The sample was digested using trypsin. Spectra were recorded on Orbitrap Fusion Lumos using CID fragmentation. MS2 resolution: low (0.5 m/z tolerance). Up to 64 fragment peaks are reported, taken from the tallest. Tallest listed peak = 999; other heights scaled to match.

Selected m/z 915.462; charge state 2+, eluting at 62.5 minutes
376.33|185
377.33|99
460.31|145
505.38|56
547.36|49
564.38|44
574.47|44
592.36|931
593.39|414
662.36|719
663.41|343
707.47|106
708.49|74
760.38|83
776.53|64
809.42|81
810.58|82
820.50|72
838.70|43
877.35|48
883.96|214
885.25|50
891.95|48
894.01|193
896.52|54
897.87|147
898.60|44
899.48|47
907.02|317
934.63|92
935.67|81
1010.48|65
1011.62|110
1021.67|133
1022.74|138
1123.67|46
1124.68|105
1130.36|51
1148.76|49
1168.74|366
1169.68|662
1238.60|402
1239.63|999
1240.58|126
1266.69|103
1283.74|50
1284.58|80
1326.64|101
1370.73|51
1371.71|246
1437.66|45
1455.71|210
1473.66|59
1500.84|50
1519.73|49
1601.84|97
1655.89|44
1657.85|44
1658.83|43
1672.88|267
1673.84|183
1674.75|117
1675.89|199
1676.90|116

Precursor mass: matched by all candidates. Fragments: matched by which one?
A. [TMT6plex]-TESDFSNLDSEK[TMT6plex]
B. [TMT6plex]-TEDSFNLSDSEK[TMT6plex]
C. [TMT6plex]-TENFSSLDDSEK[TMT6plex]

A, namely [TMT6plex]-TESDFSNLDSEK[TMT6plex]. The number of matched b and y ions is 18 for A, 13 for B and 11 for C.

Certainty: secure
Explained peaks: 376.33 [y1+] | 460.31 [b2+] | 505.38 [y2+] | 547.36 [b3+] | 574.47 [y3-H2O+] | 592.36 [y3+] | 593.39 [y3+ isotope] | 662.36 [b4+] | 663.41 [b4+ isotope] | 707.47 [y4+] | 809.42 [b5+] | 820.50 [y5+] | 896.52 [b6+] | 934.63 [y6+] | 1010.48 [b7+] | 1021.67 [y7+] | 1123.67 [b8+] | 1168.74 [y8+] | 1238.60 [b9+] | 1266.69 [y9-NH3+] | 1283.74 [y9+] | 1370.73 [y10+] | 1437.66 [b11-NH3+]